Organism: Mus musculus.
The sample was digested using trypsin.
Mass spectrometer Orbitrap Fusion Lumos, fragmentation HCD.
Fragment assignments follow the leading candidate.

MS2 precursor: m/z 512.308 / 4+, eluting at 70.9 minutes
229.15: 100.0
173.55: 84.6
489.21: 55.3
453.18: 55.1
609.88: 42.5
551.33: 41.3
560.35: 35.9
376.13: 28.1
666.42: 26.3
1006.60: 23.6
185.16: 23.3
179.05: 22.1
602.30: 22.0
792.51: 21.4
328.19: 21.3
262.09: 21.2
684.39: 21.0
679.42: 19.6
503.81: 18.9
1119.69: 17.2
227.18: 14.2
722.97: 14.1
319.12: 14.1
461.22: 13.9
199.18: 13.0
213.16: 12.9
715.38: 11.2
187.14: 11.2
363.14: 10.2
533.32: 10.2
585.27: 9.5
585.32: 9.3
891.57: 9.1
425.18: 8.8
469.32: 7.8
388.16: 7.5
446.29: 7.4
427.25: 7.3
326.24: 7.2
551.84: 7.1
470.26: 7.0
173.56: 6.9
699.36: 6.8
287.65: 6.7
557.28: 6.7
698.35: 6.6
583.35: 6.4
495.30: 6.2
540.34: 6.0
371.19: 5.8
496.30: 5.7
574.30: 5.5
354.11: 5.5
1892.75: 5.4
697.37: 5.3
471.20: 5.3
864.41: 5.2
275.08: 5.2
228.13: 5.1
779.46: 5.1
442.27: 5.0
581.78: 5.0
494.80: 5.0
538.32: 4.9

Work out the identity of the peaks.
y(5) (551.33), y(6) (679.42), y(7) (792.51), y(8) (891.57), y(8) 2+ (446.29), y(9) (1006.60), y(9) 2+ (503.81), y(10) (1119.69), y(10) 2+ (560.35), y(11) 2+ (609.88), y(12) 2+ (666.42), y(13) 2+ (722.97), b(2) (262.09), b(3) (376.13), b(4) (489.21), b(5) (602.30), b(6) (715.38), y(9)-H2O 2+ (494.80), b(4)-H2O (471.20), b(5)-NH3 (585.27), b(6)-H2O (697.37), b(6)-NH3 (698.35), a(4) (461.22), a(5) (574.30), internal IV-CO (185.16), internal LI-CO (199.18), internal IV (213.16), internal LI (227.18), internal NL (228.13), internal C[+57.0215]N (275.08), internal LIV (326.24), internal VLD (328.19), internal C[+57.0215]NL (388.16), internal VLDV (427.25), y(9)-H2O 2+ iso1 (495.30)

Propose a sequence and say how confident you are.
TC[+57.0215]NLILIVLDVLKPLGHK (prob. 0.99)